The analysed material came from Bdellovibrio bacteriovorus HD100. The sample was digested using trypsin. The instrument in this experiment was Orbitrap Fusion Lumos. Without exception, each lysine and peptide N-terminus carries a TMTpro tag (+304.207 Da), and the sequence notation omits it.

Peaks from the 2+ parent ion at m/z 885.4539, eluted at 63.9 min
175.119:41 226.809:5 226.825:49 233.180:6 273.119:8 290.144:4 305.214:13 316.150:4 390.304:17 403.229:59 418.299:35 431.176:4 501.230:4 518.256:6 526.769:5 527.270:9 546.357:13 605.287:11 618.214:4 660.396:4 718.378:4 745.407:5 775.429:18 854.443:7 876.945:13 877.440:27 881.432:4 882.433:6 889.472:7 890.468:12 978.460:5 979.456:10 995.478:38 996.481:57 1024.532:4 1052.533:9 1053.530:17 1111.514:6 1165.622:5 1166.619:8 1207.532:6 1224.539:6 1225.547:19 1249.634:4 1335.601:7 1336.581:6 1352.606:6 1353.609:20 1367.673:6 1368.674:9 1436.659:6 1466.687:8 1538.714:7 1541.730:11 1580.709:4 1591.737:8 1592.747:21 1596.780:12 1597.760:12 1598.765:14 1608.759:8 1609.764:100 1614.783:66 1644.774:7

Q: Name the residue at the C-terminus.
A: The residue is arginine (R).

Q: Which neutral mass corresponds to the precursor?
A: 1768.893 Da, i.e. (m/z − 1.00728) × 2.

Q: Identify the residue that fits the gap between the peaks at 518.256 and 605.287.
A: Difference 87.031, in line with serine (S) (residue mass 87.032).

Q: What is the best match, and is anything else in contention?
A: LQNDNYISDLDR (prob. 0.99)

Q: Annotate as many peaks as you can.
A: 175.119 = y1; 273.119 = y2-NH3; 290.144 = y2; 305.214 = cleaved tag; 316.150 = internal-ISD; 390.304 = a1; 403.229 = y3; 418.299 = b1; 431.176 = internal-SDLD; 501.230 = y4-NH3; 518.256 = y4; 546.357 = b2; 605.287 = y5; 660.396 = b3; 718.378 = y6; 775.429 = b4; 876.945 = parent-NH3^2+; 881.432 = y7; 889.472 = b5; 978.460 = y8-NH3; 995.478 = y8; 1024.532 = a6; 1052.533 = b6; 1165.622 = b7; 1166.619 = b7 isotope; 1207.532 = y10-NH3; 1224.539 = y10; 1352.606 = y11; 1367.673 = b9; 1368.674 = b9 isotope

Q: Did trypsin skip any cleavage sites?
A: The peptide contains none.